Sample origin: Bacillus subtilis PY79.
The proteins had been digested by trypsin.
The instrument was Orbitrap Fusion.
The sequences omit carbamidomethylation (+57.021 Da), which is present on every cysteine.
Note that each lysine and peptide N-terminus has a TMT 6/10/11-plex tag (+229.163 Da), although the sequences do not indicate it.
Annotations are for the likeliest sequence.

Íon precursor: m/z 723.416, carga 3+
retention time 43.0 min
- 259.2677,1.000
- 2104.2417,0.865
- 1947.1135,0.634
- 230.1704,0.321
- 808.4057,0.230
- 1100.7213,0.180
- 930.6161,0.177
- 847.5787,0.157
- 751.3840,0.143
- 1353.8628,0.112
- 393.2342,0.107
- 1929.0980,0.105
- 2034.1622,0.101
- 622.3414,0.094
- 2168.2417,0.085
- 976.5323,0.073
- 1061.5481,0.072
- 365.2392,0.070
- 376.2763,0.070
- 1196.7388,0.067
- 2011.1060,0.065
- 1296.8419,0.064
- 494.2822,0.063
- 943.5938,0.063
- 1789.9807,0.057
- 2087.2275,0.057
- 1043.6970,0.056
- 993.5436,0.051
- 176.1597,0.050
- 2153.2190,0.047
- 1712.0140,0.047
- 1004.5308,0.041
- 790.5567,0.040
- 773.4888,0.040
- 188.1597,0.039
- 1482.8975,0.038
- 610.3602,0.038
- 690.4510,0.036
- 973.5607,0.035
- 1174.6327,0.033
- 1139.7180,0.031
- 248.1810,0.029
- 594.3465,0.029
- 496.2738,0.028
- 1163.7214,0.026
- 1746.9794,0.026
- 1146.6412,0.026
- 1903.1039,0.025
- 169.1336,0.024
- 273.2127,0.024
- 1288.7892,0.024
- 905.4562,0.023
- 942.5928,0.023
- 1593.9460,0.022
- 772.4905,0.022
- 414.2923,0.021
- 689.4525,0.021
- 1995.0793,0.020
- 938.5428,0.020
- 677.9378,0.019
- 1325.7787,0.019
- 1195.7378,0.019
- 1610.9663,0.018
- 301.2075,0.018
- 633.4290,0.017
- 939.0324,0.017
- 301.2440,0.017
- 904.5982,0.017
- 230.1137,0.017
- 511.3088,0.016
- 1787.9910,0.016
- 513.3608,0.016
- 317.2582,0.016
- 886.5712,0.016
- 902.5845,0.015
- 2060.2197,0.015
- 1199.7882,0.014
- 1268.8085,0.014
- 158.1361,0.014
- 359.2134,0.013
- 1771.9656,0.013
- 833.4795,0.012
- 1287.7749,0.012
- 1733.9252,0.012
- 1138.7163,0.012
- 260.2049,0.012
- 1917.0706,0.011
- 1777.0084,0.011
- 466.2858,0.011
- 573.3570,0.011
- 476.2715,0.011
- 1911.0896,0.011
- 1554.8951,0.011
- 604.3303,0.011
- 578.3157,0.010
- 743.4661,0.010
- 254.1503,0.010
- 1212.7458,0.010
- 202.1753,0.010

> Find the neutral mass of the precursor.
From (m/z − 1.00728) × 3 we get 2167.226 Da.

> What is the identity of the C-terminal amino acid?
The residue is lysine (K).

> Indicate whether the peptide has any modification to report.
Affirmative: oxidation on M10.

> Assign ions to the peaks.
230.1704: intact tag, 365.2392: a_1, 376.2763: y_1, 393.2342: b_1, 466.2858: a_2, 476.2715: b_2-H2O, 494.2822: b_2, 594.3465: a_3, 604.3303: b_3-H2O, 622.3414: b_3, 751.3840: b_4, 790.5567: y_3, 808.4057: b_5, 847.5787: y_4, 905.4562: b_6, 930.6161: y_5-CH4SO, 976.5323: a_7, 1004.5308: b_7, 1043.6970: y_6-CH4SO, 1061.5481: b_8, 1100.7213: y_7-CH4SO, 1146.6412: a_9, 1174.6327: b_9, 1199.7882: y_8-CH4SO, 1296.8419: y_9-CH4SO, 1353.8628: y_10-CH4SO, 1610.9663: y_12-CH4SO, 1712.0140: y_13-CH4SO, 2168.2417: parent

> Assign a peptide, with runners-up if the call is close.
{"YTQEGPVGLM(ox)GGKK": "99%"}

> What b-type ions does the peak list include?
b1, b2, b3, b4, b5, b6, b7, b8 and b9.